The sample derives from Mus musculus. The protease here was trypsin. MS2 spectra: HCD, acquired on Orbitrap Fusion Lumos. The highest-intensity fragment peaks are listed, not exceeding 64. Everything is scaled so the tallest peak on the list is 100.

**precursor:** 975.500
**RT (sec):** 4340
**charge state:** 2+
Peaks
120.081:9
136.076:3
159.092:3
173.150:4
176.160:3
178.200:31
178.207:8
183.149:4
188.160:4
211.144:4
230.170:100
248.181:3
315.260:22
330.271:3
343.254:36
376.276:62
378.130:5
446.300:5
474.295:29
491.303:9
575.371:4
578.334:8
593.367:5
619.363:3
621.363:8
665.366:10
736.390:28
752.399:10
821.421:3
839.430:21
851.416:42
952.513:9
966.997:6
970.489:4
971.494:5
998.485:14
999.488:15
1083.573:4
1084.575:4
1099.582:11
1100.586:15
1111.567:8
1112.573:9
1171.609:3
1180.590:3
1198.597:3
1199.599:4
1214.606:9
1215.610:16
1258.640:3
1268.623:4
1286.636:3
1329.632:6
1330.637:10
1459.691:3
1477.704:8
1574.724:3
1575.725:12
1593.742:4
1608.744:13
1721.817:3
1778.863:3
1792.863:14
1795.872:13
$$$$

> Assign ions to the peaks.
imm F 120.08 | intact tag 230.17 | a1 315.26 | b1 343.25 | y1 376.28 | int(FN[Deamidated]D) 378.13 | a2 446.30 | b2 474.30 | y2 491.30 | y3 578.33 | a3 593.37 | b3 621.36 | y4 665.37 | b4 736.39 | y5 752.40 | y6-18 821.42 | y6 839.43 | b5 851.42 | y7 952.51 | a6 970.49 | b6 998.49 | b6 isotope 999.49 | a7 1083.57 | a7 isotope 1084.58 | y8 1099.58 | b7 1111.57 | b7 isotope 1112.57 | b8-18 1180.59 | b8 1198.60 | y9 1214.61 | y10 1329.63 | y10 isotope 1330.64 | b11 1459.69 | b12 1574.72

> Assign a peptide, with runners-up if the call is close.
{"[TMT6plex]-LMFN[Deamidated]DFLSSSSDK[TMT6plex]": 0.99}

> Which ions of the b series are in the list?
b1, b2, b3, b4, b5, b6, b7, b8, b11 and b12.

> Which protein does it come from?
Hydroxymethylglutaryl-CoA synthase, mitochondrial (Hmgcs2, P54869), residues 315 to 327.

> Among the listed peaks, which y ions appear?
y1, y2, y3, y4, y5, y6, y7, y8, y9 and y10.

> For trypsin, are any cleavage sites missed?
None present.